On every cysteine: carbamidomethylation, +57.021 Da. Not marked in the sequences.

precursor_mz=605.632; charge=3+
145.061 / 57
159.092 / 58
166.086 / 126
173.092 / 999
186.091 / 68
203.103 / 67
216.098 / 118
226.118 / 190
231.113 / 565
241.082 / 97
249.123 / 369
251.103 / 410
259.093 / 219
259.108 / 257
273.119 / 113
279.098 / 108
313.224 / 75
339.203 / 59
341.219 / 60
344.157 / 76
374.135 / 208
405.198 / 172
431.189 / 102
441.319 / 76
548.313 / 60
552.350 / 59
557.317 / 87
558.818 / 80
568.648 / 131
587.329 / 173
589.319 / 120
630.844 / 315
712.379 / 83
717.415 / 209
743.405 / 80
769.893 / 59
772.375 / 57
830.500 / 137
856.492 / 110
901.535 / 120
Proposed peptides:
  EFDYSGSQAIKALKEE (confidence 0.99)
Mods: none
Calculated monoisotopic mass: 1813.8734 Da
Matched intensity: 45%
Protein: Multifunctional protein CAD (Cad, B2RQC6)
Neutral mass: 1813.874 Da
Order not fixed by the main ion series: E1-D3, S7-Q8, A12-L13
Peaks accounted for:
249.12  a2
630.84  y12++
259.11  b2-H2O
259.09  y2-H2O
717.42  y6
374.14  b3-H2O
587.33  y11++
405.20  y3
830.50  y7
589.32  y5
901.54  y8
273.12  internal-GSQ
712.38  y13++
558.82  y10++
441.32  internal-KALK
344.16  internal-GSQA
313.22  internal-AIK
203.10  y3++
769.89  b14++

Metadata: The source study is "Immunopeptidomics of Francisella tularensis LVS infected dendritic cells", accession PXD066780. A protease was not used on the sample before the peptides were measured. The peptides were measured on Q Exactive.